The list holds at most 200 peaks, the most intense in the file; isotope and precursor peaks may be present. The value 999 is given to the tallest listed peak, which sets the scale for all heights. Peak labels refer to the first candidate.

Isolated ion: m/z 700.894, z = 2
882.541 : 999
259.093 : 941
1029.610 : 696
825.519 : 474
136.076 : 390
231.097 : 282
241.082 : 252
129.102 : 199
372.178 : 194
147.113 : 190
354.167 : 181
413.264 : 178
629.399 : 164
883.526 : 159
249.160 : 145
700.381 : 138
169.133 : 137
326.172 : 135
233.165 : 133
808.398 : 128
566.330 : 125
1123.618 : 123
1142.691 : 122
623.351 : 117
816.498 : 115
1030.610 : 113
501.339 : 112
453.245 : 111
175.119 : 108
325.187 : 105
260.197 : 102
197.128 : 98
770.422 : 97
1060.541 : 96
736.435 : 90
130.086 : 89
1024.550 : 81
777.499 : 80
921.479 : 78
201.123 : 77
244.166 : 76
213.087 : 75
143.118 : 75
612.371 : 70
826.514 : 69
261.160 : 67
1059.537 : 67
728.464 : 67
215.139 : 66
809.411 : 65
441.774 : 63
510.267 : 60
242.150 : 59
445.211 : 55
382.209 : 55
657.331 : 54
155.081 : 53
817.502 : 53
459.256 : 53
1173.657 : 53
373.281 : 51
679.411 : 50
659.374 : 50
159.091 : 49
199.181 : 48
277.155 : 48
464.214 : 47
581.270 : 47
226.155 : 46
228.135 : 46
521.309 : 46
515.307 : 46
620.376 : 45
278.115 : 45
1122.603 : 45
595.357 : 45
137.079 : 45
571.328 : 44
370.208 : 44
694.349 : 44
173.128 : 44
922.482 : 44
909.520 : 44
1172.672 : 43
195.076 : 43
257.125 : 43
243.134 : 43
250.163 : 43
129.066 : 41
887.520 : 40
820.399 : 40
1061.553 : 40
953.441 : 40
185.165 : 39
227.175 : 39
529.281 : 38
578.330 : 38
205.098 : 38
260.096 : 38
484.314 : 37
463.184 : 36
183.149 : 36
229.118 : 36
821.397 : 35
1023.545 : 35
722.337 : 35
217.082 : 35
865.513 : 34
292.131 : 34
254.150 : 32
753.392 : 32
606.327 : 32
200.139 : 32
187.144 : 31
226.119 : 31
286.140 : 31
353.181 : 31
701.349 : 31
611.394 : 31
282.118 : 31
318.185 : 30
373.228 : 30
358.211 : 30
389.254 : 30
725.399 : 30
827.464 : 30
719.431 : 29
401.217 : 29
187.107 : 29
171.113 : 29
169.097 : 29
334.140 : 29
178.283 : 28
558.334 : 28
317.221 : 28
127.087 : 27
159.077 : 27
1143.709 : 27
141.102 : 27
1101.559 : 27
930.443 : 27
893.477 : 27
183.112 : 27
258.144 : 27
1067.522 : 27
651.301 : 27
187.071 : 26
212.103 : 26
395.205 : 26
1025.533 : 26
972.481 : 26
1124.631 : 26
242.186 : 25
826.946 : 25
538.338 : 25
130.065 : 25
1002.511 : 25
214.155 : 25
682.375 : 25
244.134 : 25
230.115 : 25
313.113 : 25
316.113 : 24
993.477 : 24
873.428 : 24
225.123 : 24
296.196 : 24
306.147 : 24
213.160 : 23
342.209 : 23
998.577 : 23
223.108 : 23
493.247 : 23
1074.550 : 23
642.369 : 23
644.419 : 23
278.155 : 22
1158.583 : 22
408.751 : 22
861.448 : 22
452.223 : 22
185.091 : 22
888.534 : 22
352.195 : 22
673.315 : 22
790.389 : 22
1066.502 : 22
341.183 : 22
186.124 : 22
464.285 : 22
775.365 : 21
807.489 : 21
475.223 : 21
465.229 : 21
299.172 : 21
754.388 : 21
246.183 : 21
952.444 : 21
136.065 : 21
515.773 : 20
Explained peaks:
* 147.113 = y1
* 260.197 = y2
* 373.281 = y3
* 501.339 = y4
* 629.399 = y5
* 728.464 = y6
* 825.519 = y7
* 413.264 = y7(2+)
* 882.541 = y8
* 441.774 = y8(2+)
* 1029.610 = y9
* 515.307 = y9(2+)
* 1142.691 = y10
* 259.093 = b2
* 372.178 = b3
* 673.315 = b6
* 129.102 = y1-18
* 130.086 = y1-17
* 242.186 = y2-18
* 484.314 = y4-17
* 612.371 = y5-17
* 865.513 = y8-17
* 241.082 = b2-18
* 354.167 = b3-18
* 231.097 = a2
* 127.087 = GP-28 internal
* 155.081 = GP internal
* 169.133 = PV-28 internal
* 197.128 = PV internal
* 199.181 = II-28 internal
* 200.139 = VQ-28 internal
* 205.098 = FG internal
* 214.155 = QI-28 internal
* 215.139 = EI-28 internal
* 225.123 = EI-18 internal
* 227.175 = II internal
* 228.135 = VQ internal
* 233.165 = IF-28 internal
* 242.150 = QI internal
* 243.134 = EI internal
* 254.150 = GPV internal
* 257.125 = QQ internal
* 261.160 = IF internal
* 325.187 = PVQ internal
* 370.208 = QQI internal
* 382.209 = GPVQ internal
* 401.217 = FGPV internal
* 453.245 = PVQQ internal
* 566.330 = PVQQI internal
* 679.411 = PVQQII internal
* 260.096 = b2 M+1
* 1030.610 = y9 M+1
First choice: EEIFGPVQQIIK (75%); else EEIFGPVQQLIK (20%)
The I/L forms fit the peaks equally well.

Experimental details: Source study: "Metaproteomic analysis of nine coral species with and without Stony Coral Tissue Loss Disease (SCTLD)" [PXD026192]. The sample: organism: Dichocoenia stokesii; material: coral nubbin (tissue with skeleton). The protein sample was treated with trypsin for digestion. MS/MS acquired on Orbitrap Fusion Lumos.